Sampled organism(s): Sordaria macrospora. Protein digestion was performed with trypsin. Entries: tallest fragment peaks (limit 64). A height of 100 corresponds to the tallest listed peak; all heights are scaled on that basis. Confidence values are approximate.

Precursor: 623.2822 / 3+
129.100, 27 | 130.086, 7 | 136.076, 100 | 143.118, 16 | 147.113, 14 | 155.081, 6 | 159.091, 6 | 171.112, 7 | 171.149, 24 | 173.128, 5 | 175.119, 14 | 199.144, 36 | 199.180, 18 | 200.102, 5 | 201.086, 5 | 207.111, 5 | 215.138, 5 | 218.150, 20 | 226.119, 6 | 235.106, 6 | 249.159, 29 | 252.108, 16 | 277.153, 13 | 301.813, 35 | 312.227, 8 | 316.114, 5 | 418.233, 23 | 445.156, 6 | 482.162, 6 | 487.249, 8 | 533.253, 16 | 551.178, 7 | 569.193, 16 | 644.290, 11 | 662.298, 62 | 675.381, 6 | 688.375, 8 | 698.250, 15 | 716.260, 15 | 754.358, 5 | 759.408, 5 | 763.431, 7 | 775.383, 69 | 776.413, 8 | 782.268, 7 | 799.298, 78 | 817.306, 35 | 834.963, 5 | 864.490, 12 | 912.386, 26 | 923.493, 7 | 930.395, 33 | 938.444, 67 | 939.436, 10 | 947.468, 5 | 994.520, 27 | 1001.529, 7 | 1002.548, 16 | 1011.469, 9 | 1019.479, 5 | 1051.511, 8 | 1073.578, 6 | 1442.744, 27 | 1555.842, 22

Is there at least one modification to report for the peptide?
Nope.

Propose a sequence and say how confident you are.
NHDDSFTIYLEDAEAK [99%]

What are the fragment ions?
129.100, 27 [unknown] | 130.086, 7 [y1-NH3] | 136.076, 100 [imm Y] | 143.118, 16 [unknown] | 147.113, 14 [y1] | 155.081, 6 [unknown] | 159.091, 6 [unknown] | 171.112, 7 [unknown] | 171.149, 24 [unknown] | 173.128, 5 [unknown] | 175.119, 14 [unknown] | 199.144, 36 [unknown] | 199.180, 18 [unknown] | 200.102, 5 [unknown] | 201.086, 5 [int(AE)] | 207.111, 5 [int(SF-CO)] | 215.138, 5 [int(TI)] | 218.150, 20 [y2] | 226.119, 6 [unknown] | 235.106, 6 [int(SF)] | 249.159, 29 [int(IY-CO)] | 252.108, 16 [b2] | 277.153, 13 [int(IY)] | 301.813, 35 [unknown] | 312.227, 8 [unknown] | 316.114, 5 [int(EDA)] | 418.233, 23 [y4] | 445.156, 6 [int(EDAE)] | 482.162, 6 [b4] | 487.249, 8 [unknown] | 533.253, 16 [y5] | 551.178, 7 [b5-H2O] | 569.193, 16 [b5] | 644.290, 11 [y6-H2O] | 662.298, 62 [y6] | 675.381, 6 [unknown] | 688.375, 8 [unknown] | 698.250, 15 [b6-H2O] | 716.260, 15 [b6] | 754.358, 5 [unknown] | 759.408, 5 [unknown] | 763.431, 7 [unknown] | 775.383, 69 [y7] | 776.413, 8 [unknown] | 782.268, 7 [unknown] | 799.298, 78 [b7-H2O] | 817.306, 35 [b7] | 834.963, 5 [unknown] | 864.490, 12 [unknown] | 912.386, 26 [b8-H2O] | 923.493, 7 [unknown] | 930.395, 33 [b8] | 938.444, 67 [y8] | 939.436, 10 [unknown] | 947.468, 5 [unknown] | 994.520, 27 [unknown] | 1001.529, 7 [unknown] | 1002.548, 16 [unknown] | 1011.469, 9 [unknown] | 1019.479, 5 [unknown] | 1051.511, 8 [unknown] | 1073.578, 6 [unknown] | 1442.744, 27 [unknown] | 1555.842, 22 [unknown]

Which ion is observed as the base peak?
The ion at m/z 136.076 is imm Y, corresponding to the immonium ion of tyrosine.

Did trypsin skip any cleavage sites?
None were missed.